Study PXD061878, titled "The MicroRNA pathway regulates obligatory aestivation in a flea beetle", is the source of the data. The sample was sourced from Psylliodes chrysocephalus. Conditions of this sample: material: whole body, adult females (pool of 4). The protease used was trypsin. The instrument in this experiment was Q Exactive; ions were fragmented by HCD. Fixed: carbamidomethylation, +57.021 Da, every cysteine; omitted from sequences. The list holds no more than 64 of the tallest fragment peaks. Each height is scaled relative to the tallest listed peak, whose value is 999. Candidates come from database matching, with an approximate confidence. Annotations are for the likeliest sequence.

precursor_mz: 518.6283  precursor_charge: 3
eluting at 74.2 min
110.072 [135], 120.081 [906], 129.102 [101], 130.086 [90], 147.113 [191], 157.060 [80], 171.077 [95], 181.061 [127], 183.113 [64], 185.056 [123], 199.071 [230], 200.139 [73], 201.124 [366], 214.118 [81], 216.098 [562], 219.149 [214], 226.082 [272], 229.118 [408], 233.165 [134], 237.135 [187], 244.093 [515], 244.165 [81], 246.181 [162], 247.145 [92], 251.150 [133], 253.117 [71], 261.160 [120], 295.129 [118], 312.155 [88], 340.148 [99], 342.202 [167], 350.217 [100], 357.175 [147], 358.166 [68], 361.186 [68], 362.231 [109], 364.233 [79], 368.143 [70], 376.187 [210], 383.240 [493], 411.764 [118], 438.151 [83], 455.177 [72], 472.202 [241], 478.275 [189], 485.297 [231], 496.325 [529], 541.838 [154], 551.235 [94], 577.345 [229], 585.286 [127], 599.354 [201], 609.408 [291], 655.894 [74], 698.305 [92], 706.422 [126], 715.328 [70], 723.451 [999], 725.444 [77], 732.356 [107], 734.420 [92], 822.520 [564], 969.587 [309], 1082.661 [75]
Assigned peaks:
m/z 147.113: y1
m/z 246.181: y2
m/z 383.240: y3
m/z 496.325: y4
m/z 609.408: y5
m/z 723.451: y6
m/z 362.231: y6^2+
m/z 822.520: y7
m/z 411.764: y7^2+
m/z 969.587: y8
m/z 485.297: y8^2+
m/z 541.838: y9^2+
m/z 599.354: y10^2+
m/z 655.894: y11^2+
m/z 244.093: b2
m/z 357.175: b3
m/z 472.202: b4
m/z 585.286: b5
m/z 732.356: b6
m/z 129.102: y1-H2O
m/z 130.086: y1-NH3
m/z 706.422: y6-NH3
m/z 226.082: b2-H2O
m/z 340.148: b3-NH3
m/z 455.177: b4-NH3
m/z 715.328: b6-NH3
m/z 216.098: a2
m/z 201.124: internal LD-CO
m/z 214.118: internal VN
m/z 219.149: internal FV-CO
m/z 229.118: internal LD
m/z 233.165: internal LF-CO
m/z 237.135: internal HV
m/z 247.145: internal FV
m/z 251.150: internal LH
m/z 261.160: internal LF
m/z 342.202: internal LDL
m/z 350.217: internal LHV
m/z 361.186: internal FVN
m/z 364.233: internal ILH
m/z 376.187: internal DLF
m/z 478.275: internal NILH
m/z 110.072: imm. H
m/z 120.081: imm. F
Proposed peptide: NELDLFVNILHVK [0.99]
Calculated monoisotopic mass: 1552.8613 Da
Precursor error: +1.1 ppm
Backbone bonds with an ion: 11 of 12
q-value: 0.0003
Source protein: Isopropylmalate dehydrogenase-like domain-containing protein (PSYICH_LOCUS4458, A0A9P0CR28)
Neutral mass: 1552.863 Da
Order not fixed by the main ion series: N1-E2